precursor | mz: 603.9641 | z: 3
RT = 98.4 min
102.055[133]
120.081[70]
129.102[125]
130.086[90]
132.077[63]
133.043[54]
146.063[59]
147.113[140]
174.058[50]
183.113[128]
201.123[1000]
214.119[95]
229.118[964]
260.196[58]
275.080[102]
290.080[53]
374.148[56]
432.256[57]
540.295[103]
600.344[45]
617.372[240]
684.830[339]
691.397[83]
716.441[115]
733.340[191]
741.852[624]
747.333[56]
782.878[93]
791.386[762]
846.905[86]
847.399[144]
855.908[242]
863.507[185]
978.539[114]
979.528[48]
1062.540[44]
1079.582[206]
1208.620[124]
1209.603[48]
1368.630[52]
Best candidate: VEVNC[+57.0215]ETDFVSRNLK - 0.99
Theoretical neutral mass: 1808.8727 Da | Backbone bonds with an ion: 12 of 14 | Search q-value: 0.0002 | Source protein: Elongation factor Ts, mitochondrial (TSFM, P43897) | Protein positions: 119-133 | Specificity: one end was not made by the enzyme | Order taken from the database: S11-N13
Peak labels: 201.12 is a2 | 229.12 is b2 | 791.39 is y13 2+ | 741.85 is y12 2+ | 684.83 is y11 2+ | 855.91 is y14 2+ | 617.37 is y5 | 1079.58 is y9 | 733.34 is y12-NH3 2+ | 863.51 is y7 | 847.40 is y14-NH3 2+ | 147.11 is y1 | 102.06 is Imm-E | 129.10 is y1-H2O | 1208.62 is y10 | 716.44 is y6 | 978.54 is y8 | 540.30 is y9 2+ | 275.08 is int. NC[+57.0215] | 214.12 is int. VN | 782.88 is y13-NH3 2+ | 130.09 is y1-NH3 | 846.91 is y14-H2O 2+ | 120.08 is Imm-F | 260.20 is y2 | 432.26 is y7 2+ | 374.15 is int. VNC[+57.0215] | 133.04 is Imm-C(cam) | 290.08 is int. C[+57.0215]E | 600.34 is y5-NH3

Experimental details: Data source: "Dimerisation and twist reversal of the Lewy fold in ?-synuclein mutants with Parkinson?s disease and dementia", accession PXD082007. The analysed material came from Homo sapiens. Sample details: material: brain; extract: sarkosyl-insoluble fraction; method: label-free LC-MS/MS, Q Exactive Plus. enzyme=trypsin. Fragmented using HCD.